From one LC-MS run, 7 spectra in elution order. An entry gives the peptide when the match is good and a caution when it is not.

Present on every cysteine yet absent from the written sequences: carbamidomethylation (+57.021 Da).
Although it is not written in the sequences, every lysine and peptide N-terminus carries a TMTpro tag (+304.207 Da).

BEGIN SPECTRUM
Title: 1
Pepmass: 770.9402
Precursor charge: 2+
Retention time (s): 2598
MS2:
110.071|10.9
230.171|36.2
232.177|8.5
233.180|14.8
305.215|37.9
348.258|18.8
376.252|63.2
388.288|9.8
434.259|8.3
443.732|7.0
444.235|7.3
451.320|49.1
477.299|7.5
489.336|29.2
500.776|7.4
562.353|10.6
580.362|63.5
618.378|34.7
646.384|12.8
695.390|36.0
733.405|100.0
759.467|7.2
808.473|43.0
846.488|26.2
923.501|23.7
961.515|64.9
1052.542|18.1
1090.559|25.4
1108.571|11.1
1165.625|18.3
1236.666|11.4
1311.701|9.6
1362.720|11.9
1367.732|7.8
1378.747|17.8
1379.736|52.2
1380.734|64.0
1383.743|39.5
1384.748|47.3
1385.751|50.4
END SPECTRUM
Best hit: ALEDIDEK (almost certain, 99%)
Chemical formula: C55[13C]14H115N11[15N]4O23
Theoretical neutral mass: 1539.8641 Da
Intensity explained: 59%
Source protein: Nesprin-2 (SYNE2, Q8WXH0)
Protein's organism: Homo sapiens
Ions assigned: 733.41 (b4); 961.52 (b6); 580.36 (y2); 376.25 (b1); 451.32 (y1); 808.47 (y4); 305.22 (intact tag); 695.39 (y3); 618.38 (b3); 489.34 (b2); 846.49 (b5); 1090.56 (b7); 923.50 (y5); 348.26 (a1); 1165.63 (y7); 1052.54 (y6); 562.35 (y2-H2O)

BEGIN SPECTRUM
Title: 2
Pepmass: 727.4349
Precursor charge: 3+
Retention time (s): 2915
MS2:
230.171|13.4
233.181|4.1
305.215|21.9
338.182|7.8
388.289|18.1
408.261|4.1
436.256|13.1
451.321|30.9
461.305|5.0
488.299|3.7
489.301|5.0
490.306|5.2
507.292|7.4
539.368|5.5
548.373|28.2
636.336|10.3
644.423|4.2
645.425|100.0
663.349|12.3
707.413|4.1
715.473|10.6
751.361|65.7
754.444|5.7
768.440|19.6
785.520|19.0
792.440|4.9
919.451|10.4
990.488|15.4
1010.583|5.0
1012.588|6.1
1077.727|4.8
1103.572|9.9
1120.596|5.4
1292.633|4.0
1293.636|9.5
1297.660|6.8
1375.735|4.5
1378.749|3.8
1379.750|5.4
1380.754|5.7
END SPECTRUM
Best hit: MAEDPAALKPPK (almost certain, 99%)
Chemical formula: C80[13C]21H169N17[15N]6O26S
Theoretical neutral mass: 2179.2856 Da
Intensity explained: 72%
Source protein: Putative monooxygenase p33MONOX (KIAA1191, Q96A73)
Protein's organism: Homo sapiens
Ions assigned: 645.43 (y3); 751.36 (b4); 451.32 (y1); 548.37 (y2); 305.22 (intact tag); 768.44 (b9++); 785.52 (internal-PAALK); 990.49 (b7); 436.26 (b1); 715.47 (y8++); 919.45 (b6); 636.34 (b3); 1103.57 (b8); 507.29 (b2); 539.37 (y4++); 1077.73 (y4); 408.26 (a1)

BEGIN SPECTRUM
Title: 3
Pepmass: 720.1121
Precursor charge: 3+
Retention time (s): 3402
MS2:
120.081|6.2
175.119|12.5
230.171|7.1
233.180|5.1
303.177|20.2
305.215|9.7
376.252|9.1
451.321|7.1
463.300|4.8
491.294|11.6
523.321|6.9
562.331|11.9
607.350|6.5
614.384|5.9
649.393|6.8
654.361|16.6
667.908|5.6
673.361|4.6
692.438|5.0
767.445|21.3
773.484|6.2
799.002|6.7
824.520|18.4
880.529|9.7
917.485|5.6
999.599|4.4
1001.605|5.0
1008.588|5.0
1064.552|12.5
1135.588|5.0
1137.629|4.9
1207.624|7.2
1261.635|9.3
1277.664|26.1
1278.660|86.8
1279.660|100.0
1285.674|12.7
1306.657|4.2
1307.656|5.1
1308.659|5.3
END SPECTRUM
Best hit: WAPGSVKPIYK (highly likely, 90%)
Chemical formula: C85[13C]21H167N17[15N]6O23
Theoretical neutral mass: 2157.3132 Da
Intensity explained: 16%
Source protein: Large ribosomal subunit protein mL66 (MRPS18A, Q9NVS2)
Protein's organism: Homo sapiens
Ions assigned: 824.52 (y4); 562.33 (b2); 491.29 (b1); 305.22 (intact tag); 451.32 (y1); 799.00 (y9++); 614.38 (y2); 667.91 (b7++); 463.30 (a1)
Probable co-eluting peptide: AFMIIQEQR (2+), giving 175.12 (y1); 303.18 (y2); 523.32 (b2); 654.36 (b3); 673.36 (y5); 767.45 (b4); 880.53 (b5); 917.49 (y7); 1008.59 (b6); 1064.55 (y8); 1137.63 (b7)

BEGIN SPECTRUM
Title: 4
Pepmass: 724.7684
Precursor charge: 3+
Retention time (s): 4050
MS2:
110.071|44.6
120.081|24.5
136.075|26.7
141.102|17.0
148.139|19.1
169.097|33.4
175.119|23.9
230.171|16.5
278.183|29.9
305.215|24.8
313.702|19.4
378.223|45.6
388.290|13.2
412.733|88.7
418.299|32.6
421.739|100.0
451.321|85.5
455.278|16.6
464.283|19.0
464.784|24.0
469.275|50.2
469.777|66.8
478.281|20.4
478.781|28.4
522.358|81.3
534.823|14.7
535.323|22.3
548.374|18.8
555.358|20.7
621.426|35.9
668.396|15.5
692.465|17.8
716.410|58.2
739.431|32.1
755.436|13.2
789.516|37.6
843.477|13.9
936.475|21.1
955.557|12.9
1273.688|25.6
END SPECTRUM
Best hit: IHAESLLLDSPAVAK (almost certain, 99%)
Chemical formula: C86[13C]14H168N20[15N]4O28
Theoretical neutral mass: 2171.2811 Da
Intensity explained: 63%
Source protein: Oxysterol-binding protein-related protein 3 (OSBPL3, Q9H4L5)
Protein's organism: Homo sapiens
Ions assigned: 421.74 (b5++); 412.73 (b5-H2O++); 451.32 (y1); 522.36 (y2); 469.28 (b6-H2O++); 378.22 (b4++); 110.07 (H immonium); 789.52 (y5); 621.43 (y3); 169.10 (internal-PA); 418.30 (b1); 278.18 (b2++); 305.22 (intact tag); 555.36 (b2); 478.28 (b6++); 313.70 (b3++); 692.47 (y4); 141.10 (internal-PA-CO); 534.82 (b7++); 755.44 (b4); 955.56 (b6)

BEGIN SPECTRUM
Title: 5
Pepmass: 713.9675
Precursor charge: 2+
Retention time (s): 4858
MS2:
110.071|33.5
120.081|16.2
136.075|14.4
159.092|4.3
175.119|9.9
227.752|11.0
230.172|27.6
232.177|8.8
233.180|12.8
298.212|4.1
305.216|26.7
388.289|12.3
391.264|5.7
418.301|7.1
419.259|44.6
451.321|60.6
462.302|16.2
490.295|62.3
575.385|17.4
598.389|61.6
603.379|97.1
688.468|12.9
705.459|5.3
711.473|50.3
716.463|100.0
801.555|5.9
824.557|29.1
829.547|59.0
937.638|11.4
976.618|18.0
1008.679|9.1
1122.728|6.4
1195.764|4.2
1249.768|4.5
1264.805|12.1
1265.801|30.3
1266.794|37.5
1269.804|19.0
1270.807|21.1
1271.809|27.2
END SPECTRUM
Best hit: NALLLFK (almost certain, 99%)
Chemical formula: C56[13C]14H117N11[15N]4O15
Theoretical neutral mass: 1425.9205 Da
Intensity explained: 70%
Source protein: FHF complex subunit HOOK-interacting protein 1A (FHIP1A, Q05DH4)
Protein's organism: Homo sapiens
Ions assigned: 716.46 (b4); 603.38 (b3); 490.30 (b2); 598.39 (y2); 451.32 (y1); 829.55 (b5); 711.47 (y3); 419.26 (b1); 824.56 (y4); 305.22 (intact tag); 976.62 (b6); 575.39 (a3); 462.30 (a2); 120.08 (F immonium); 688.47 (a4); 937.64 (y5); 1008.68 (y6); 801.56 (a5); 391.26 (a1); 705.46 (parent-NH3++); 298.21 (internal-ALL)

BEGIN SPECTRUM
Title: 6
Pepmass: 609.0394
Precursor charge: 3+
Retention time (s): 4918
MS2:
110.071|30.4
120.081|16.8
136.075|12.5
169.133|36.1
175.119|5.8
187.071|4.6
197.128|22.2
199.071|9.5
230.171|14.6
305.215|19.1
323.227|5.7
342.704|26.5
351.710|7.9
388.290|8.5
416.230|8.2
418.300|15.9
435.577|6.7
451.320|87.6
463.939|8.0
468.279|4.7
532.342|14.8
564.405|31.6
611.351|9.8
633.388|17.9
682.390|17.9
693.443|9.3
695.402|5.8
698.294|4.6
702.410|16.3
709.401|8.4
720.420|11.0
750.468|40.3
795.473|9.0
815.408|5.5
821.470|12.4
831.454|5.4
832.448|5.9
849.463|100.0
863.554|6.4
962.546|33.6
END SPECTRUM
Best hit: LNTSELLGEIK (highly likely, 90%)
Chemical formula: C69[13C]14H143N15[15N]4O25
Theoretical neutral mass: 1824.0854 Da
Intensity explained: 60%
Source protein: Transcription factor SOX-6 (SOX6, P35712)
Protein's organism: Homo sapiens
Ions assigned: 849.46 (b5); 451.32 (y1); 750.47 (y4); 962.55 (b6); 564.41 (y2); 305.22 (intact tag); 633.39 (b3); 702.41 (b4-H2O); 418.30 (b1); 532.34 (b2); 821.47 (a5); 720.42 (b4); 693.44 (y3); 863.55 (y5); 695.40 (y10-H2O++); 831.45 (b5-H2O); 187.07 (internal-GE)

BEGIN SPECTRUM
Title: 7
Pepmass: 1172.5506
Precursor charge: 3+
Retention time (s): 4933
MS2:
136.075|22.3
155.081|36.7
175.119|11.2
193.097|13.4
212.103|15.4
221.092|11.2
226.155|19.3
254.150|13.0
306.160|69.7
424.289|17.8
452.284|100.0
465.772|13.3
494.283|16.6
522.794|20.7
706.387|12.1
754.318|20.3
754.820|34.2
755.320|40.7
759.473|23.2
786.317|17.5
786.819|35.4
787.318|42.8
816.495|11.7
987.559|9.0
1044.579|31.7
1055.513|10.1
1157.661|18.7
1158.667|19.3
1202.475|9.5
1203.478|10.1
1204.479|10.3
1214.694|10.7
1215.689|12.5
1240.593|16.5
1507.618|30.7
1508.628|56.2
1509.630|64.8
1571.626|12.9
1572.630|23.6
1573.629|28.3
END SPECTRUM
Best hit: FPPLGGGGGIGYEANPGVPPATM(ox)SGSMMGSDMR (less likely, 35%); or FPPLGGGGGIGYEANPGVPPATMSGSMM(ox)GSDMR (less likely, 30%); or FPPLGGGGGIGYEANPGVPPATMSGSM(ox)MGSDMR (less likely, 25%)
Source protein: Splicing factor, proline- and glutamine-rich (SFPQ, P23246)
Protein's organism: Homo sapiens
Ions assigned for the first candidate: 452.28 (b1); 306.16 (y2); 755.32 (y15-CH4SO++ 13C2); 754.82 (y15-CH4SO++ 13C); 1044.58 (b9); 1573.63 (y15 13C2); 1572.63 (y15 13C); 759.47 (b4); 136.08 (Y immonium); 754.32 (y15-CH4SO++); 1158.67 (b10 13C); 1157.66 (b10); 424.29 (a1); 786.32 (y15++); 254.15 (internal-PGV); 1571.63 (y15); 1215.69 (b11 13C); 816.50 (b5); 175.12 (y1); 1214.69 (b11); 987.56 (b8)

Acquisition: The sample comes from Homo sapiens. Experimental condition: material: cells. For digestion, trypsin was used. The data were collected using HCD fragmentation.